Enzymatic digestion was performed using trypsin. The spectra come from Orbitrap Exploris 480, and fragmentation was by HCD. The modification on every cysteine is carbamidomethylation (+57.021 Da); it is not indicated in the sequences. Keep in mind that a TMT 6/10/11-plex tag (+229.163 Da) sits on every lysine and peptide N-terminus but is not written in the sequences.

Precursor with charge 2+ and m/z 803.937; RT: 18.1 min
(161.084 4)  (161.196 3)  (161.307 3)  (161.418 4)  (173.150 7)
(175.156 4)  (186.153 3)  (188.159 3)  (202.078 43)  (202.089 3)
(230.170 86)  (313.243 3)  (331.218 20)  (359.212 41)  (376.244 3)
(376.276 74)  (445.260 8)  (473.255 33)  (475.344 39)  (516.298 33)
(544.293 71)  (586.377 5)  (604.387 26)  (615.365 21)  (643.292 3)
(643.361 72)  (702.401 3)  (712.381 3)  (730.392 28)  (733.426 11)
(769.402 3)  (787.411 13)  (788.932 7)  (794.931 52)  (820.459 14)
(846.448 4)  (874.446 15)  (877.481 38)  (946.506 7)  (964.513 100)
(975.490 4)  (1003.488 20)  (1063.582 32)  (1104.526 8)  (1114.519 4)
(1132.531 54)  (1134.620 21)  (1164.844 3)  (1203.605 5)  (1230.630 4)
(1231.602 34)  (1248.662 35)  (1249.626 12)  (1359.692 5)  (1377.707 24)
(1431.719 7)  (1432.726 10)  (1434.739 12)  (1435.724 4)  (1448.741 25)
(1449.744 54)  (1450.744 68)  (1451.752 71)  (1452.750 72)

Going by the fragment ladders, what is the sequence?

Precursor neutral mass is 1605.859 Da (m/z 803.937, charge state 2+).

y series, read from the C-terminus, starting from water plus a proton (19.018):
y1 376.276: +357.258 = K(+229.16)
y2 475.344: +99.068 = V
y3 604.387: +129.043 = E
y4 733.426: +129.039 = E
y5 820.459: +87.033 = S
y6 877.481: +57.022 = G
y7 964.513: +87.032 = S
y8 1063.582: +99.069 = V
y9 1134.620: +71.038 = A
y10 1248.662: +114.042 = N
MH+ minus the last y ion: 358.20 = E with the terminal +229.16

b ladder, read from the N-terminal end, beginning with a proton (1.007):
b1 359.212: +358.205 = E with the terminal +229.16
b2 473.255: +114.043 = N
b3 544.293: +71.038 = A
b4 643.361: +99.068 = V
b5 730.392: +87.031 = S
b6 787.411: +57.019 = G
b7 874.446: +87.035 = S
b8 1003.488: +129.042 = E
b9 1132.531: +129.043 = E
b10 1231.602: +99.071 = V
From the final b ion to the whole peptide (MH+ minus water): 357.25 = K(+229.16)

The matching peptide is ENAVSGSEEVK; 1605.862 Da is its calculated mass.

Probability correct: 0.99
Assignments:
964.513,y7
230.170,cleaved tag
376.276,y1
643.361,b4
544.293,b3
1132.531,b9
794.931,p-H2O^2+
359.212,b1
475.344,y2
877.481,y6
1248.662,y10
1231.602,b10
473.255,b2
516.298,a3
1063.582,y8
730.392,b5
604.387,y3
1134.620,y9
615.365,a4
331.218,a1
1003.488,b8
874.446,b7
820.459,y5
787.411,b6
733.426,y4
445.260,a2
946.506,y7-H2O
586.377,y3-H2O
1203.605,a10
846.448,a7
975.490,a8
1114.519,b9-H2O
769.402,b6-H2O
712.381,b5-H2O
702.401,a5